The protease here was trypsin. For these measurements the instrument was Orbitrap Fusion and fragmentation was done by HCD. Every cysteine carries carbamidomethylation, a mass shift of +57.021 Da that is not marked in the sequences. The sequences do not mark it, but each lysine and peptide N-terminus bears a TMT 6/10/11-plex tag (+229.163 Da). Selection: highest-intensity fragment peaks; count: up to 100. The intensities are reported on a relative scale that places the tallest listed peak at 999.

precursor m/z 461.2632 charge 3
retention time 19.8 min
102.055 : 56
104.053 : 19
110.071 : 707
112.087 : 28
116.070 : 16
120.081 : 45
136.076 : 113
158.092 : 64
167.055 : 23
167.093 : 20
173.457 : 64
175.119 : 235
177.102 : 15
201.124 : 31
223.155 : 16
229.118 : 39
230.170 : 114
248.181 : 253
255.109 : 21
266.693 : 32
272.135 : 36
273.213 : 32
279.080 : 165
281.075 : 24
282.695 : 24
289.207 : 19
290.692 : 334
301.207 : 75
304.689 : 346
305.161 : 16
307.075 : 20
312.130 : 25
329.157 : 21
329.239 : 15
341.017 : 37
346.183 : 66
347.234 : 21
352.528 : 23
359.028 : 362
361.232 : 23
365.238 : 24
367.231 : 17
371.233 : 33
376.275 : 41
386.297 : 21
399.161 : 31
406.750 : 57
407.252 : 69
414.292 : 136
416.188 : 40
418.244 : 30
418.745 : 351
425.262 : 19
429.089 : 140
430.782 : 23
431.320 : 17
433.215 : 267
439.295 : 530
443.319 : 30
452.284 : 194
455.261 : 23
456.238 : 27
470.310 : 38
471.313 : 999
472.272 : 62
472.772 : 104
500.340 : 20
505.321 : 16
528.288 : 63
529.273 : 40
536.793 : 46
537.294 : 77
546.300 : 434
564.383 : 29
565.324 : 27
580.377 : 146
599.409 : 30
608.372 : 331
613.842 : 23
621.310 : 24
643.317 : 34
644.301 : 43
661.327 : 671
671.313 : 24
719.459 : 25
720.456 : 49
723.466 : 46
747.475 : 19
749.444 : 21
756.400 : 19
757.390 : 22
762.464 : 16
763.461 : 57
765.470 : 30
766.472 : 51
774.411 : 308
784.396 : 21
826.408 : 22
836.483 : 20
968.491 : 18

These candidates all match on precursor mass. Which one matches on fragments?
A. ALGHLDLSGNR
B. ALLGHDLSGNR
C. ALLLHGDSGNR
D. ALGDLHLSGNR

A, sequence ALGHLDLSGNR. b and y ions matched in the spectrum: 16 for A, 11 for B, 6 for C and 11 for D.

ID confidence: 99%
What each peak is: 471.313 [b3+], 110.071 [imm. H], 661.327 [y6+], 546.300 [y5+], 418.745 [b6++], 304.689 [b4++], 608.372 [b4+], 774.411 [y7+], 433.215 [y4+], 175.119 [y1+], 580.377 [a4+], 414.292 [b2+], 230.170 [cleaved tag], 301.207 [b1+], 346.183 [y3+], 158.092 [y1-NH3+], 528.288 [y5-H2O+], 644.301 [y6-NH3+], 416.188 [y4-NH3+], 529.273 [y5-NH3+], 229.118 [int LD], 272.135 [y2-NH3+], 643.317 [y6-H2O+], 273.213 [a1+], 201.124 [int LS], 443.319 [a3+], 112.087 [imm. R-NH3], 456.238 [y8++], 361.232 [b5++], 455.261 [precursor-H2O+++], 757.390 [y7-NH3+], 386.297 [a2+], 329.157 [y3-NH3+], 836.483 [b6+], 756.400 [y7-H2O+], 968.491 [y9+]